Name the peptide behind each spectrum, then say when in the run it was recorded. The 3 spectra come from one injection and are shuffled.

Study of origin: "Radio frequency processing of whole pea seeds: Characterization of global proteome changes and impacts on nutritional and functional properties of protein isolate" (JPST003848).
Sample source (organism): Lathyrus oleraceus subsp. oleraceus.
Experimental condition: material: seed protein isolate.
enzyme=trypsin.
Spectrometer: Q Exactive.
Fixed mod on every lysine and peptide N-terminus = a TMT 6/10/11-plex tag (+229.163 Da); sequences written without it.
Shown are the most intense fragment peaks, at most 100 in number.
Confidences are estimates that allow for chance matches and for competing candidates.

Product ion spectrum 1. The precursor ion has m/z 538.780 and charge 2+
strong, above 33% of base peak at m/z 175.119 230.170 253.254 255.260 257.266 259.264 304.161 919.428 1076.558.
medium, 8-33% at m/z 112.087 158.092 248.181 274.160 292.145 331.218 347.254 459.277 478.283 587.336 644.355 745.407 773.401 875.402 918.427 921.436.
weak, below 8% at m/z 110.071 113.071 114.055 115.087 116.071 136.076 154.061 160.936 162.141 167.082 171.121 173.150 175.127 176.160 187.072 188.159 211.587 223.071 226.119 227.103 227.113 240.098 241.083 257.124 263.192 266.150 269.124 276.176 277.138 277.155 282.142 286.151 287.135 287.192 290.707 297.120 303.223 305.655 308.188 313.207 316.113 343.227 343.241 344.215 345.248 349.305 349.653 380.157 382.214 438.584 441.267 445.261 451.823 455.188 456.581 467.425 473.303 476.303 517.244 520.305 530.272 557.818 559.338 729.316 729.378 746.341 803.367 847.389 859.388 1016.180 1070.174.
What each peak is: y1 (175.119); prec (1076.558); intact tag (230.170); y2 (304.161); b5 (773.401); b2 (459.277); a5 (745.407); y1-NH3 (158.092); b4 (644.355); b3 (587.336); b1 (331.218); imm R-NH3 (112.087); y2-NH3 (287.135); a1 (303.223); y6 (746.341); a3 (559.338); y6-NH3 (729.316); b2-H2O (441.267); y2-H2O (286.151); prec-NH3(2+) (530.272); internal GEE (316.113)
Rank 1: TQQGEER [99%]
RT: 3.6 min

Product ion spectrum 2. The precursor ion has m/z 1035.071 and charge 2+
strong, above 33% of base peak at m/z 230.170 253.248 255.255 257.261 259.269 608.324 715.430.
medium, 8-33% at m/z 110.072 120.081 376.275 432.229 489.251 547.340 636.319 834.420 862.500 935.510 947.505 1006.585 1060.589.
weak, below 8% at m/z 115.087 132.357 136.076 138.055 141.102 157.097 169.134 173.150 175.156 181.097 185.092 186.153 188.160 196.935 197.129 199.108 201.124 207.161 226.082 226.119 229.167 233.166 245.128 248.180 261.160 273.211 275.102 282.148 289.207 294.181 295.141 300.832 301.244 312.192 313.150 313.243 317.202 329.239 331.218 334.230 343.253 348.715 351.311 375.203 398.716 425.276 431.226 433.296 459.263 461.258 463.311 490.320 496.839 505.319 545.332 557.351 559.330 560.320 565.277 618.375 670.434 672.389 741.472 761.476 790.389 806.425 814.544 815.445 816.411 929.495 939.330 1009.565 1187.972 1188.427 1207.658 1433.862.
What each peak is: intact tag (230.170); a4 (608.324); y5 (715.430); b4 (636.319); b2 (432.229); b3 (489.251); b7 (947.505); b8 (1060.589); y1 (376.275); b6 (834.420); y3 (547.340); imm F (120.081); y6 (862.500); b9 (1207.658); internal PAG (226.119); internal PTL (312.192); b7-H2O (929.495); b6-H2O (816.411); y2 (490.320); a6 (806.425); b1 (317.202); a1 (289.207); y7 (1009.565); y4 (618.375); internal PTL-H2O (294.181); internal PTLL (425.276); a3 (461.258); internal FPTL (459.263)
Rank 1: SDGFPTLLFFPAGNK [90%]
RT: 85.7 min

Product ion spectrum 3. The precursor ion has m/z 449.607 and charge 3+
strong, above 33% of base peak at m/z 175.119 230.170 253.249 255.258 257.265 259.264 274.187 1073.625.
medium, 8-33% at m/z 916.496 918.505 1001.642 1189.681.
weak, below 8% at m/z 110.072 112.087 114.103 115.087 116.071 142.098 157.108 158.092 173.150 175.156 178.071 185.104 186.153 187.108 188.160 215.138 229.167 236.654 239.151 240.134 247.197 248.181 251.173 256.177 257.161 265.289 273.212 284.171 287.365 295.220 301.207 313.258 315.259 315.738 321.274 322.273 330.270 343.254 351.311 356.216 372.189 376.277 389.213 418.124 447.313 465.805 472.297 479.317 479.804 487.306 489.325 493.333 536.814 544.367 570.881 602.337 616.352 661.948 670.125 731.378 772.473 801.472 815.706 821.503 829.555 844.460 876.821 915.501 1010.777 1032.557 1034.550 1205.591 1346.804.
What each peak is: y2 (274.187); b5 (1073.625); intact tag (230.170); y1 (175.119); y1-NH3 (158.092); b2 (472.297); prec (1346.804); y2-NH3 (257.161); a1 (315.259); b3 (829.555); b1 (343.254); internal EKED (731.378); b4(2+) (479.804); internal KED (602.337); imm R-NH3 (112.087); internal EKE (616.352); y3 (389.213); y1-H2O (157.108); y2-H2O (256.177); y3-NH3 (372.189)
Rank 1: IEKEDVR [99%]
RT: 29.8 min